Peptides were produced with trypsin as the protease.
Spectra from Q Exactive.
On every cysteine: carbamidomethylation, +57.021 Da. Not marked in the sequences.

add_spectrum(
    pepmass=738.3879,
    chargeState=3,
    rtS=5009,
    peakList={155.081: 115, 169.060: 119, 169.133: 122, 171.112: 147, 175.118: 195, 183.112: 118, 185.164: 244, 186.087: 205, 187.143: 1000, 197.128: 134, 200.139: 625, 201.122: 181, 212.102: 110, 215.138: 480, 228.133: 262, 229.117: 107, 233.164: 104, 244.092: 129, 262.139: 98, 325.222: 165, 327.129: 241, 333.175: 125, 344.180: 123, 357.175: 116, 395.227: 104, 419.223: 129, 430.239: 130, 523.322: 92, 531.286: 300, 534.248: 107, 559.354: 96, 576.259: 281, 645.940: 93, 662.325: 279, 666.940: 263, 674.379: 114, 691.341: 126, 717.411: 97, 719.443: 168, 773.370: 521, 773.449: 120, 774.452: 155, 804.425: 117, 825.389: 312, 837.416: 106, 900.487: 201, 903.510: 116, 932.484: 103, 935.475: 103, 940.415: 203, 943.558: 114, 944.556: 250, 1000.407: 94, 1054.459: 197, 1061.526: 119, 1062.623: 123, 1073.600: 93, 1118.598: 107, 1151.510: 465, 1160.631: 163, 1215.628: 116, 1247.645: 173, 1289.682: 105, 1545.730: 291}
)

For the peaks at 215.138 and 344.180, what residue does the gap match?
Subtraction gives 129.042, which matches the residue mass of glutamate (E) (129.043).

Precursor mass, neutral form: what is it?
Neutral mass = 3 × (m/z − 1.00728) = 2212.142 Da.

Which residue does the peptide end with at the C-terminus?
The residue is arginine (R).

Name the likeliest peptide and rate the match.
TLEPVKPPTVPNDYMTSPAR (strong, 90%)

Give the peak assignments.
175.12	y1
183.11	int(TV-18)
187.14	a2
197.13	b2-18
201.12	int(TV)
212.10	int(PN)
215.14	b2
325.22	int(PVK)
327.13	int(PND)
344.18	b3
357.18	int(TSPA)
395.23	int(PPTV)
430.24	y4
531.29	y5
576.26	y10^2
662.33	y6
773.37	y14^2
825.39	y7
837.42	y15^2
935.48	y17^2
940.42	y8
1054.46	y9
1062.62	b10
1151.51	y10
1545.73	y14

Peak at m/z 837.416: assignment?
That's y15^2 at m/z 837.416, in other words the last 15 residues (KPPTVPNDYMTSPAR), charge 2+.

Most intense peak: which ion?
The ion at m/z 187.143 is a2, corresponding to the first 2 residues (TL), charge 1+, minus CO.

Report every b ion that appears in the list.
b2, b3 and b10.